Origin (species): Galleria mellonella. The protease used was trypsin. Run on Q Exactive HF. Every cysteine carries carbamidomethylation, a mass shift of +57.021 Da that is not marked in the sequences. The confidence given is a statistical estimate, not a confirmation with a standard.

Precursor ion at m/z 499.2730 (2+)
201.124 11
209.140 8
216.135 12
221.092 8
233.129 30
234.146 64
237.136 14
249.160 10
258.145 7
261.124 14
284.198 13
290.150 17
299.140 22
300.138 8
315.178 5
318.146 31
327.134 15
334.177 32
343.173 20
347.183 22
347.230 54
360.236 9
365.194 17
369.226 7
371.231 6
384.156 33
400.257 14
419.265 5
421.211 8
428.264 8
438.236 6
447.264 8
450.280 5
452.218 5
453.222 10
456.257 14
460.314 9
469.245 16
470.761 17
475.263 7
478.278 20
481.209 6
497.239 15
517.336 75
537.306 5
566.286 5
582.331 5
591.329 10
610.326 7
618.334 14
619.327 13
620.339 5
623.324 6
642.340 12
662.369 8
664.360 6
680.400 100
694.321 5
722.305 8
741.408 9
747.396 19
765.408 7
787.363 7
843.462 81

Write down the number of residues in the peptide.
9 residues long.

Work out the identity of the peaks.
{"int. LS": 201.12, "y2-H2O": 216.14, "int. YG": 221.09, "int. PY-CO": 233.13, "y2": 234.15, "int. PY": 261.12, "int. GIL": 284.20, "a3": 290.15, "int. YY-CO": 299.14, "b3-H2O": 300.14, "b3": 318.15, "int. YY": 327.13, "int. YGI": 334.18, "y3": 347.23, "int. GILS": 371.23, "int. YYG": 384.16, "int. YGIL": 447.26, "y4": 460.31, "y8++": 470.76, "b4": 481.21, "int. YYGI": 497.24, "y5": 517.34, "y6": 680.40, "y7": 843.46}

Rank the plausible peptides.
{"GPYYGILSK": 0.99}

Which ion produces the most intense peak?
The annotation at m/z 680.400 is y6, which stands for the last 6 residues (YGILSK), charge 1+.

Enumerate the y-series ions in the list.
y2, y3, y4, y5, y6, y7 and y8.

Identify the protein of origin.
Arylphorin (LOC113516268, Q24995), residues 194 to 202.

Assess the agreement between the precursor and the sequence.
Calculated m/z 499.2713 implies an error of +3.4 ppm.